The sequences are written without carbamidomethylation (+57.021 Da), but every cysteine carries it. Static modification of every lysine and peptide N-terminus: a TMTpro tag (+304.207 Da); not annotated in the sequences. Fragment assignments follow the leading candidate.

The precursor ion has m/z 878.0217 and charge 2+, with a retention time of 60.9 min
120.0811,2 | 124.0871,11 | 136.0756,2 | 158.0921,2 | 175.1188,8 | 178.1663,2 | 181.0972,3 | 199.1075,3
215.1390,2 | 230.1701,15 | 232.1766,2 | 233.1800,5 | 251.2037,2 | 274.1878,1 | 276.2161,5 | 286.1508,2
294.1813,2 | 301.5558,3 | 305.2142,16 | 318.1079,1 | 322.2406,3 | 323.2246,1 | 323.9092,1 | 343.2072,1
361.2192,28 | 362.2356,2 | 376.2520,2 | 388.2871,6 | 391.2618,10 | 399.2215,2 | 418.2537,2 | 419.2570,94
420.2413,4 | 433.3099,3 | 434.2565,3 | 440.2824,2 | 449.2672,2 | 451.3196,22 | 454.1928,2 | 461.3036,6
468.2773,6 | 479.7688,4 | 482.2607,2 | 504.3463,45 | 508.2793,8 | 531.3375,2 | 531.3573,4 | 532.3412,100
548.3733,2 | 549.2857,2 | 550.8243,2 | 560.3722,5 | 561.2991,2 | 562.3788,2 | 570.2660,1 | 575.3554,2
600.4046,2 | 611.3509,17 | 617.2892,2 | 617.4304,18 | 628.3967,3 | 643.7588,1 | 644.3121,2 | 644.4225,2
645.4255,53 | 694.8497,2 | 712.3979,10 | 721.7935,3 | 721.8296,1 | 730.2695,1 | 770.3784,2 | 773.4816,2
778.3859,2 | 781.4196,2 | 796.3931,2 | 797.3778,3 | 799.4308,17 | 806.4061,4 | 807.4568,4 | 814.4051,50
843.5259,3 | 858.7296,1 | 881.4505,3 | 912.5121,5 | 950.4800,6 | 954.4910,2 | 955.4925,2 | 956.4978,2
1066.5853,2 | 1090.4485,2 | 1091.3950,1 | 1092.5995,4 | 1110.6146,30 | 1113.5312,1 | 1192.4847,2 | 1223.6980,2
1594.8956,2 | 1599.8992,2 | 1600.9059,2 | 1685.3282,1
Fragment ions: 181.0972 internal PT-18, 199.1075 internal PT, 215.1390 internal TI, 305.2142 cleaved tag, 391.2618 a1, 399.2215 internal PTIS, 419.2570 b1, 433.3099 y1-18, 451.3196 y1, 504.3463 a2, 532.3412 b2, 611.3509 y2, 617.4304 a3, 628.3967 b3-17, 645.4255 b3, 712.3979 y3, 781.4196 y4-18, 799.4308 y4, 843.5259 b5, 912.5121 y5, 1092.5995 y7-18, 1110.6146 y7, 1223.6980 y8
Assignment: NLIPTISTCK 0.99
Formula: C65[13C]14H137N15[15N]4O22S
Calculated mass: 1754.0257 Da
Backbone bonds with an ion: 8 of 9
Taxon: Rattus norvegicus
Stretches of unproven order: P4-T5

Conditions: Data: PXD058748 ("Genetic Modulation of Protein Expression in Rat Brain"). The sample material stems from Rattus norvegicus. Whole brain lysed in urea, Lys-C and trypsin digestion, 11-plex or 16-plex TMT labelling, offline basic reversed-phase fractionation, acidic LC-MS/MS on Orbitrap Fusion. Recorded for this sample: material: whole brain. Protease used: trypsin. Instrument: Orbitrap Fusion, HCD.